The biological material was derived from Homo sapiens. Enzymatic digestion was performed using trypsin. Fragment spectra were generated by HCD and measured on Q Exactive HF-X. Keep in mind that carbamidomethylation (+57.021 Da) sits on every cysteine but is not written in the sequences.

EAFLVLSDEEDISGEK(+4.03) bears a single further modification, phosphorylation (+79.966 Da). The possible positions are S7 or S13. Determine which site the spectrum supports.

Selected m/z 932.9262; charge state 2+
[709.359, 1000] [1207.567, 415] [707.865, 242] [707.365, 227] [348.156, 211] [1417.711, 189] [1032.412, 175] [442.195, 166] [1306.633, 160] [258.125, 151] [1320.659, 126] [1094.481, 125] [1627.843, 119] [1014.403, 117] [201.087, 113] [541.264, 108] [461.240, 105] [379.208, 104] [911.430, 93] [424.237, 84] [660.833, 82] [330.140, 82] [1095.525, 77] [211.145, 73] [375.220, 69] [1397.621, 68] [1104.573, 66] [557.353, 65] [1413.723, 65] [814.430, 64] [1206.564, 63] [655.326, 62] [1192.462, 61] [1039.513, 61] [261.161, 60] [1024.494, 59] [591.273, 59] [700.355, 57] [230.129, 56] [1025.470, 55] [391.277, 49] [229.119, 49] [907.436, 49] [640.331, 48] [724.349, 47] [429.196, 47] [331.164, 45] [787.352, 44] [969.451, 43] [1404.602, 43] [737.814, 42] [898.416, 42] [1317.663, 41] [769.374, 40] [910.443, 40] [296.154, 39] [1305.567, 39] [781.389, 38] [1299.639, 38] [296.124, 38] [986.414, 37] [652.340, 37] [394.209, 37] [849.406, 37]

S7 carries the modification: EAFLVLS(+79.97)DEEDISGEK(+4.03). y4 at 424.237, y8 at 910.443 and y9 at 1025.470 can be matched with the modification on S7, but not with it on S13.

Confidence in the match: 99%
Peak assignments: 1207.567 y11-98, 348.156 b3, 1306.633 y12-98, 1094.481 y10-98, 201.087 b2, 461.240 b4, 424.237 y4, 330.140 b3-18, 1192.462 y10, 1025.470 y9, 1404.602 y12, 910.443 y8, 781.389 y7, 652.340 y6